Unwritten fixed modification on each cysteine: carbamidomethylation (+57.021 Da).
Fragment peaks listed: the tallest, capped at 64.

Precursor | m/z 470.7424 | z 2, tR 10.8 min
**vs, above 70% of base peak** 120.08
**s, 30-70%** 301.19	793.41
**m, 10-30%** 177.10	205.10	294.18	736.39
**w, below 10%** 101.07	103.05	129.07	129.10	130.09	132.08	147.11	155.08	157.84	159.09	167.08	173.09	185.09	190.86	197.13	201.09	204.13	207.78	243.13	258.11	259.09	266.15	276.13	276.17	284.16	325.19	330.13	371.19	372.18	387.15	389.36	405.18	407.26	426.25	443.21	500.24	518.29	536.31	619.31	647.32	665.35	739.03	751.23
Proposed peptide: FGAEELFK
Confidence in the match: 0.99
PTMs: none | Observed mass: 939.470 Da | Residues the ladder does not order: none
Interpreted peaks:
mz,ion
147.11,y1
294.18,y2
407.26,y3
536.31,y4
665.35,y5
736.39,y6
793.41,y7
205.10,b2
276.13,b3
405.18,b4
129.10,y1-H2O
130.09,y1-NH3
276.17,y2-H2O
518.29,y4-H2O
177.10,a2
101.07,internal GA-CO
129.07,internal GA
173.09,internal AE-CO
201.09,internal AE
243.13,internal EL
258.11,internal GAE
259.09,internal EE
330.13,internal AEE
372.18,internal EEL
387.15,internal GAEE
443.21,internal AEEL
120.08,immonium F

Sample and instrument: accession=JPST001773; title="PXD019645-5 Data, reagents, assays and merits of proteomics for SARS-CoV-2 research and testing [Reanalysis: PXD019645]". Deep-scale proteomes of cell line models used in SARS-CoV-2 research (Calu-3, Caco-2, ACE2-transfected A549, Vero E6) and proteome changes upon viral infection of Vero E6 cells, reanalysed here. The digestion used trypsin. Measured on Orbitrap Fusion Lumos.